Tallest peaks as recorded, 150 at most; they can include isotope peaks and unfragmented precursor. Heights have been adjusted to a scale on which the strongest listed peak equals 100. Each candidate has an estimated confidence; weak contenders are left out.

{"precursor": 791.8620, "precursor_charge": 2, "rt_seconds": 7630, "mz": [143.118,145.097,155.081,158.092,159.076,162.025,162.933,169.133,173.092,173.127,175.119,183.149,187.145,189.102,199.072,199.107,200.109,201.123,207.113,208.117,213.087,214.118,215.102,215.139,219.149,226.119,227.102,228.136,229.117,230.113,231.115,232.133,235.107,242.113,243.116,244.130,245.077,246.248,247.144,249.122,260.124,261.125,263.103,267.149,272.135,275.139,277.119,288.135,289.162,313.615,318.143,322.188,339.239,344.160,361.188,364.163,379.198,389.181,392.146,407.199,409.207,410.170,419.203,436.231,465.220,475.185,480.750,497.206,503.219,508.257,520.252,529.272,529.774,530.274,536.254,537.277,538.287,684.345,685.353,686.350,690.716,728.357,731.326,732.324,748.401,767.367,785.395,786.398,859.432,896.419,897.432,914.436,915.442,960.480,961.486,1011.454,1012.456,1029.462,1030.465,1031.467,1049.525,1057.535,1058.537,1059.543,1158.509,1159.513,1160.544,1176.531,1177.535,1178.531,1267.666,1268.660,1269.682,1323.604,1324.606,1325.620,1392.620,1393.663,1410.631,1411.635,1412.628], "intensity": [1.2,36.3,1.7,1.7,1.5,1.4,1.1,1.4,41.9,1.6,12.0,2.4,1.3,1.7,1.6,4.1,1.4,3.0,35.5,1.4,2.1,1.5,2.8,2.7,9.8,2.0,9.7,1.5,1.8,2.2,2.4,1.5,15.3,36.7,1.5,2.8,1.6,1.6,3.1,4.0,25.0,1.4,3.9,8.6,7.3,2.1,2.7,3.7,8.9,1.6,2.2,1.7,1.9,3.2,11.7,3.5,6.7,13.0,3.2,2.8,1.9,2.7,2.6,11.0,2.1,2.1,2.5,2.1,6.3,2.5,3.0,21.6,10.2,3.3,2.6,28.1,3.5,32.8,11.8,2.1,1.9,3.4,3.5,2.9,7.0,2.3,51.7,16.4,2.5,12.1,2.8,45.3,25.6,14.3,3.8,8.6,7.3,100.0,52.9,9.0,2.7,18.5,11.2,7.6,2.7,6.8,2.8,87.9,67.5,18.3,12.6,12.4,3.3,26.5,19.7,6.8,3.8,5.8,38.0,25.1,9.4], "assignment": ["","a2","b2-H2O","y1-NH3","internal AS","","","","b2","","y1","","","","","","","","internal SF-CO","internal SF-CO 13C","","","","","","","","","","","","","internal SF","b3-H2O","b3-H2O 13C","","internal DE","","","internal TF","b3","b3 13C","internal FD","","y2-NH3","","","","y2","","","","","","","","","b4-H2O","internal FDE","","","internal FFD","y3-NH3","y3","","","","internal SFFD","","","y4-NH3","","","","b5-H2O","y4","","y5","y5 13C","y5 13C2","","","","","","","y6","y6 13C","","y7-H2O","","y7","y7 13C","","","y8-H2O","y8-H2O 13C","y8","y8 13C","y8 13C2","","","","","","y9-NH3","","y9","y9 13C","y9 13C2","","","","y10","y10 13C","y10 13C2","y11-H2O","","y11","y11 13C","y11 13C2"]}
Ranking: {"TASFFDETFTFNR": 0.99}
Formula: C73H99N17O23
Monoisotopic mass: 1581.7100 Da
Explained intensity: 77%
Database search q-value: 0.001
Observed mass: 1581.709 Da

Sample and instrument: The study asks what drives the large variation in nucleoid-associated protein (NAP) abundance across archaea, combining phylogenomics with quantitative proteomics. This deposit holds whole-cell extract proteomes of Methanomassiliicoccus luminyensis, used to measure relative NAP investment as a fraction of total protein. Proteolysis was carried out with trypsin. Instrument: Q Exactive, HCD.